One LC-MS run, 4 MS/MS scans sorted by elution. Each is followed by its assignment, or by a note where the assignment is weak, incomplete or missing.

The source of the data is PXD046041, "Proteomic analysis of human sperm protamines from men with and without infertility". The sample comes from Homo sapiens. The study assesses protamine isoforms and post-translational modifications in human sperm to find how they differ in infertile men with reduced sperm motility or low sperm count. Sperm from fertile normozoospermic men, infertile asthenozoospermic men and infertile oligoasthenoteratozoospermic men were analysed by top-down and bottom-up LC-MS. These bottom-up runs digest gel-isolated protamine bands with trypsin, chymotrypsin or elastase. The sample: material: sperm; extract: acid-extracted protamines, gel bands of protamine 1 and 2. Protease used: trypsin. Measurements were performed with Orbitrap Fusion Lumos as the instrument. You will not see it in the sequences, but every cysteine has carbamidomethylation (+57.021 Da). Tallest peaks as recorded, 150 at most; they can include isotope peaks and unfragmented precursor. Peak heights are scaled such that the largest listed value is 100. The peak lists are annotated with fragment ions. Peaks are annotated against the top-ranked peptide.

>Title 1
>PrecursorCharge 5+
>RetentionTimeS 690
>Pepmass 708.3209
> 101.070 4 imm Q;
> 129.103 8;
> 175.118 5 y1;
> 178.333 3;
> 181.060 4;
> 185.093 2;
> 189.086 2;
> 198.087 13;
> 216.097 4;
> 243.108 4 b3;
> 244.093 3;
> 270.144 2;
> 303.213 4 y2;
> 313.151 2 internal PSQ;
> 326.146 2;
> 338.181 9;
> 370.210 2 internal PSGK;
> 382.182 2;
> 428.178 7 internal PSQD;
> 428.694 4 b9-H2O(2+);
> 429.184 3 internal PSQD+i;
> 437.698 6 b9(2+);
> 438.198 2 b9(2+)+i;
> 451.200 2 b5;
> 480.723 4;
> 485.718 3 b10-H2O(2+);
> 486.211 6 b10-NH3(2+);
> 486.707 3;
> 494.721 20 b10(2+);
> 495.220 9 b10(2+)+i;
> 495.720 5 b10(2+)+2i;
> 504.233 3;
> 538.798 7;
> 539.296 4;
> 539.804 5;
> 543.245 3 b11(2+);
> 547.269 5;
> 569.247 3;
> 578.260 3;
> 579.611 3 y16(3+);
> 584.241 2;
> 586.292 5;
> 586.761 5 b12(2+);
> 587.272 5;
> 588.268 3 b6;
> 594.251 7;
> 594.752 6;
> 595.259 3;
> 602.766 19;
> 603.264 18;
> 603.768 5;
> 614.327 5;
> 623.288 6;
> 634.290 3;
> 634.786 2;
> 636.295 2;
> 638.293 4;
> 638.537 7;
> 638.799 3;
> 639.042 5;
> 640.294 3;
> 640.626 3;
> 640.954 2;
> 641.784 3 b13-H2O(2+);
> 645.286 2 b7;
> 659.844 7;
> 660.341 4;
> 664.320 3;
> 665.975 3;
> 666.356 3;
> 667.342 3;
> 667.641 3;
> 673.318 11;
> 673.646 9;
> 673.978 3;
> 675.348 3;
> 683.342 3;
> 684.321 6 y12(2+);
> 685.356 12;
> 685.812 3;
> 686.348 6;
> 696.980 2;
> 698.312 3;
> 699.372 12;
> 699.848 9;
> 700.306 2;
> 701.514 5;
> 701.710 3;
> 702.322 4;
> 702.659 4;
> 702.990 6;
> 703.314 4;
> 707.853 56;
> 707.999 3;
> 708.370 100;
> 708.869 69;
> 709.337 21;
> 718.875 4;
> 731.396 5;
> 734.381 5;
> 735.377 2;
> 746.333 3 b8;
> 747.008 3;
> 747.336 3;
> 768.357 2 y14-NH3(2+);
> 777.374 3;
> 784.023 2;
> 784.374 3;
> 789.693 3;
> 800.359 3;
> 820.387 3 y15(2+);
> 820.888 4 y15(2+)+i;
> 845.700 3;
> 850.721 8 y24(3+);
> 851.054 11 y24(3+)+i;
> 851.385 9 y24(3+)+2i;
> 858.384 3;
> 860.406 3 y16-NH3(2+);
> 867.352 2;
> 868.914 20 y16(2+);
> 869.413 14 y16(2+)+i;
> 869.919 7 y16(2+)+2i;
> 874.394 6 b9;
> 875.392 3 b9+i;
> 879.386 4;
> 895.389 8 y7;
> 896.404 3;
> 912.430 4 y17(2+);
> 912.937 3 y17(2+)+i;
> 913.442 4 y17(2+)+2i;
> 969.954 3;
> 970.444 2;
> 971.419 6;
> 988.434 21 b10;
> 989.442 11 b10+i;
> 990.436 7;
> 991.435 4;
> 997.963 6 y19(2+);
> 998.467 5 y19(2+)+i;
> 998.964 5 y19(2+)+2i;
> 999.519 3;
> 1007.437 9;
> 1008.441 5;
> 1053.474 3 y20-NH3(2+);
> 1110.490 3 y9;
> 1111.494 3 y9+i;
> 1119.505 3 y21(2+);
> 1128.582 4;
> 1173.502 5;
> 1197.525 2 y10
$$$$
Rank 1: GGQAHHGTQNPSQDQGNSPSGKGLSSQCSN[+0.9840]TEKR (75%); or GGQAHHGTQNPSQDQGNSPSGKGLSSQ[+0.9840]CSNTEKR (15%)
The doubt is over which residue is modified.
Protein's organism: Homo sapiens

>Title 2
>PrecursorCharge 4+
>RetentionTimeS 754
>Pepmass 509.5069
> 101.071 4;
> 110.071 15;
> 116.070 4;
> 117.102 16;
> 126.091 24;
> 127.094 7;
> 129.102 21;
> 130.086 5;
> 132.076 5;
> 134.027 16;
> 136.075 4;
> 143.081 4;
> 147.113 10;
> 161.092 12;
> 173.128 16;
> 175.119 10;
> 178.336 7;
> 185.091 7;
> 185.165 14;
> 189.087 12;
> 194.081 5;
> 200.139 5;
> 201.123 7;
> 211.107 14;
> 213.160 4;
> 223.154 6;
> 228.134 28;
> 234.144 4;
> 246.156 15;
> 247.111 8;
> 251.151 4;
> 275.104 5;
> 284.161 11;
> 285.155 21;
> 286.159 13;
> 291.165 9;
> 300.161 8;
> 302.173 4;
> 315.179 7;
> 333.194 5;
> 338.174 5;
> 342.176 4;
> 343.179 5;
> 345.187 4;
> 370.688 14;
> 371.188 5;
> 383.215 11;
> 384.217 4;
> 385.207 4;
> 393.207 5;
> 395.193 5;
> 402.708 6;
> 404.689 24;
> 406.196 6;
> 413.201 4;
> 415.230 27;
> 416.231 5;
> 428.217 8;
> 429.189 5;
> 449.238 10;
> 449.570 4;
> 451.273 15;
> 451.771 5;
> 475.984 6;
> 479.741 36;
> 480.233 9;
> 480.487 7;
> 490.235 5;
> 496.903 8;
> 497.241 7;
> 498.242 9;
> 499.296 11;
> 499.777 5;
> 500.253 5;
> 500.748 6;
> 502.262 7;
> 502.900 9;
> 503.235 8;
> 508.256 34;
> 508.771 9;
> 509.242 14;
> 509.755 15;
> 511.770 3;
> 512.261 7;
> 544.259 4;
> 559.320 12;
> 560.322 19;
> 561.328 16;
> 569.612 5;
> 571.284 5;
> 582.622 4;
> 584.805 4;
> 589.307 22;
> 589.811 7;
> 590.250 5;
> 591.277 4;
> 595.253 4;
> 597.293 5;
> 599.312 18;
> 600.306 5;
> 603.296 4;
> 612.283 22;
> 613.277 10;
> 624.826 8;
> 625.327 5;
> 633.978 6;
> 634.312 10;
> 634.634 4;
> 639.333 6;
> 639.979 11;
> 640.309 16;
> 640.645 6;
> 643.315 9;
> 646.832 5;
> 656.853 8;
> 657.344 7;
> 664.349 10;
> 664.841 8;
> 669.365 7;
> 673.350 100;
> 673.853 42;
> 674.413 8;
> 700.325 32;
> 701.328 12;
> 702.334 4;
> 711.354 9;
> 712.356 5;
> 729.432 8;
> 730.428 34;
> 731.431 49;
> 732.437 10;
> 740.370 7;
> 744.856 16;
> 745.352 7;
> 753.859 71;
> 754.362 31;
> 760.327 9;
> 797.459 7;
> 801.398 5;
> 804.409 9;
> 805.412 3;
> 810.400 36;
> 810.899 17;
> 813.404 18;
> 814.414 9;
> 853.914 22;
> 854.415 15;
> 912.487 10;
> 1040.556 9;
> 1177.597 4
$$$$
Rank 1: no reliable match

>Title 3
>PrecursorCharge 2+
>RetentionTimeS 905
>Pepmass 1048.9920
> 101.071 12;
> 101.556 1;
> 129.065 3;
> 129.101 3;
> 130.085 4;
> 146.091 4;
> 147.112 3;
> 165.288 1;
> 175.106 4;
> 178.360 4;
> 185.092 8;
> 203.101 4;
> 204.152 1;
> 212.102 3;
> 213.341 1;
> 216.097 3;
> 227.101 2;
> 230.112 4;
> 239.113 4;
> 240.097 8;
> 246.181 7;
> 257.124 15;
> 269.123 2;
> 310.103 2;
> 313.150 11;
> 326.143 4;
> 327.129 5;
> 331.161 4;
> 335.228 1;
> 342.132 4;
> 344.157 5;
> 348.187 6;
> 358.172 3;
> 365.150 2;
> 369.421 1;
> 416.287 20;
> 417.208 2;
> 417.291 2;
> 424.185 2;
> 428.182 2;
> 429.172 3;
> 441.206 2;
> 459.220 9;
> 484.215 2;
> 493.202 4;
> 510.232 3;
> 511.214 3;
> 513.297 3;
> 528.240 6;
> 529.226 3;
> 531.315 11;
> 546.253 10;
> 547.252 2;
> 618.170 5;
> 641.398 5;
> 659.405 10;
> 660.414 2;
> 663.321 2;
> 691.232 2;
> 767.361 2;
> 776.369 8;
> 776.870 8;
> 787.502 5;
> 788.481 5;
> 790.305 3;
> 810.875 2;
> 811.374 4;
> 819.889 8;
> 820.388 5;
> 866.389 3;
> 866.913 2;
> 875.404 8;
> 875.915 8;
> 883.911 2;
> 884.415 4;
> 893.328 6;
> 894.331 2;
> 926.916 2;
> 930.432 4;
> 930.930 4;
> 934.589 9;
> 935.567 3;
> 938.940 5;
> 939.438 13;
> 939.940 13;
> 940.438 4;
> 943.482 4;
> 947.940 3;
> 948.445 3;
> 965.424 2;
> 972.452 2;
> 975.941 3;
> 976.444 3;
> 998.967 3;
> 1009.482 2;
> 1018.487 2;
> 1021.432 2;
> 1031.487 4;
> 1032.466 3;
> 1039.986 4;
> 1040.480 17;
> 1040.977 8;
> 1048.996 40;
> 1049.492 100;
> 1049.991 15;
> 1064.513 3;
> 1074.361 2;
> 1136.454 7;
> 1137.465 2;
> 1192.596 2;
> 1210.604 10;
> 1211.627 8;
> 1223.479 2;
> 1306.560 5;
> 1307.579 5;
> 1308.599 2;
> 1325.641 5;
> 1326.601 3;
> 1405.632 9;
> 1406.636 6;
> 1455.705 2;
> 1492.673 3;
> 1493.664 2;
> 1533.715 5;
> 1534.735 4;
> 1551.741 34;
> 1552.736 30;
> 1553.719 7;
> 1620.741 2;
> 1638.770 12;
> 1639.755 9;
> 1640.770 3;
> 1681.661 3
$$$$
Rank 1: none found

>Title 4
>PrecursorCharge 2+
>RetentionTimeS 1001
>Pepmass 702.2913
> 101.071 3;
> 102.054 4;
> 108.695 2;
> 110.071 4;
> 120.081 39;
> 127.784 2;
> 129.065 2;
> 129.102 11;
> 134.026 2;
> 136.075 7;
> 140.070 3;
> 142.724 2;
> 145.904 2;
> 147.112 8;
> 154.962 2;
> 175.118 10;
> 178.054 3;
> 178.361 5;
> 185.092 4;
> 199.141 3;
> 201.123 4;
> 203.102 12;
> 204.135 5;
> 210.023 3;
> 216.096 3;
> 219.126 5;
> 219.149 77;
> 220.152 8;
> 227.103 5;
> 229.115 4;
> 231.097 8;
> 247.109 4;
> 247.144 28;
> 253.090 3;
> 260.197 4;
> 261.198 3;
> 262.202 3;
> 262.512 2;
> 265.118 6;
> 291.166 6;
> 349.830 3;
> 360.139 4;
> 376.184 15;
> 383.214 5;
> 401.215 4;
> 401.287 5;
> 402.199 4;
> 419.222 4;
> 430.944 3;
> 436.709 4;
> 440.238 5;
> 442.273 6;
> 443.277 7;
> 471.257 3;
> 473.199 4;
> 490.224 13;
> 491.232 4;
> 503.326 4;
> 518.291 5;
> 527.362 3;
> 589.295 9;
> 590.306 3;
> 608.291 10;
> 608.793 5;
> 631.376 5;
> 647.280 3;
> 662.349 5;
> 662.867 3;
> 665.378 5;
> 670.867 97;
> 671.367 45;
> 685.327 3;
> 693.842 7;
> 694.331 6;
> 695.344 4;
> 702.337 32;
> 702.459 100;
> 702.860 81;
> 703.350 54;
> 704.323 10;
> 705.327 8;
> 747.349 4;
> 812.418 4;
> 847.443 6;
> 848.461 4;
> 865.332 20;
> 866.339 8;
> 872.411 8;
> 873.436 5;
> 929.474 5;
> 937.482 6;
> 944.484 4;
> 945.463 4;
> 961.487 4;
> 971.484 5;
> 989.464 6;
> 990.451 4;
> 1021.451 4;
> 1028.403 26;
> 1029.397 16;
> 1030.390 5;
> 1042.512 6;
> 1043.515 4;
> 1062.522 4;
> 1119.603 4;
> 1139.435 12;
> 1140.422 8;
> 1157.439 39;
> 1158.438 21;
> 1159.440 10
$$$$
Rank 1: none found